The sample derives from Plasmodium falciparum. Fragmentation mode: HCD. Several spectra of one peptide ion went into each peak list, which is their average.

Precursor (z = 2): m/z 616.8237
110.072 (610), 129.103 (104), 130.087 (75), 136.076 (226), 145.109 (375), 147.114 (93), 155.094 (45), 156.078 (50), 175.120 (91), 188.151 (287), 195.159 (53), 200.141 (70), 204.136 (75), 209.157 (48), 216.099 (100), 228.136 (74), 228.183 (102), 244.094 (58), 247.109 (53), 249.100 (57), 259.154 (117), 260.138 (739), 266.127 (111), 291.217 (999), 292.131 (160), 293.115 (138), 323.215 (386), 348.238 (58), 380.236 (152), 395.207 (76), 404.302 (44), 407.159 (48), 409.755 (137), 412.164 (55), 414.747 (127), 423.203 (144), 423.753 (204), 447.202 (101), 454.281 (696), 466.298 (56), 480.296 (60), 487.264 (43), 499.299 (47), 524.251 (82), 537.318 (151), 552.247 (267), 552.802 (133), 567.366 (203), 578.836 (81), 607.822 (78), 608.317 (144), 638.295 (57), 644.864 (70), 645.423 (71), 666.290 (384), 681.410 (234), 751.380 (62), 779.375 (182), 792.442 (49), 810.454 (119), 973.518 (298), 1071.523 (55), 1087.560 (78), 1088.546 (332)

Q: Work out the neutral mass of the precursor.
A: The neutral mass is 1231.633 Da, from (m/z − 1.00728) × 2.

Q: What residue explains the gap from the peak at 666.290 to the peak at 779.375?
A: The distance between the peaks is 113.085, which fits the residue mass of leucine or isoleucine (L/I), 113.084.

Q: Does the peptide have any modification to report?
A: Yes, specifically an iTRAQ 4-plex tag on the N-terminus and an iTRAQ 4-plex tag on K7.

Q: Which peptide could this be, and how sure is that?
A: [+144.1021]-DYENLYK[+144.1021]
P(correct): 99%

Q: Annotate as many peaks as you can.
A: imm. Y (136.076), intact tag (145.109), int. NL-CO (200.141), int. EN-CO (216.099), int. NL (228.136), int. EN (244.094), b1 (260.138), y1 (291.217), int. YE (293.115), a2 (395.207), int. YEN (407.159), b2 (423.203), y2 (454.281), y6^2 (487.264), a3 (524.251), b3 (552.247), y3 (567.366), parent-H2O^2 (607.822), parent-NH3^2 (608.317), a4 (638.295), b4 (666.290), y4 (681.410), a5 (751.380), b5 (779.375), y5-H2O (792.442), y5 (810.454), y6 (973.518)